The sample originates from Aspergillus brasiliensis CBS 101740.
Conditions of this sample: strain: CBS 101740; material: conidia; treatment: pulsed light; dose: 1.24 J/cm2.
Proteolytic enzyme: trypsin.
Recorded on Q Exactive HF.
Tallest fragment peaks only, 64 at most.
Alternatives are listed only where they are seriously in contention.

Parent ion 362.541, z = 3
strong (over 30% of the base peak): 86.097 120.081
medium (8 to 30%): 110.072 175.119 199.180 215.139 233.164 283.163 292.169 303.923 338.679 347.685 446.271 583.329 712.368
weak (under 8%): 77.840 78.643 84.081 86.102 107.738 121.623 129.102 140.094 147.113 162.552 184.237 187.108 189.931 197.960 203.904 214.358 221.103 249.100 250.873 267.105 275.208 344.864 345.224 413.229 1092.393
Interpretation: FILEHTGIR
Confidence: firm
Intensity explained: 71%; Backbone bonds with an ion: 6 of 8; Protein's organism: Aspergillus brasiliensis; Precursor neutral mass: 1084.601 Da
Fragment ions:
86.097: imm(L/I)
110.072: imm(H)
120.081: imm(F)
175.119: y1
233.164: a2
283.163: y5-18^2
292.169: y5^2
345.224: y3
347.685: y6-18^2
413.229: y7^2
446.271: y4
583.329: y5
712.368: y6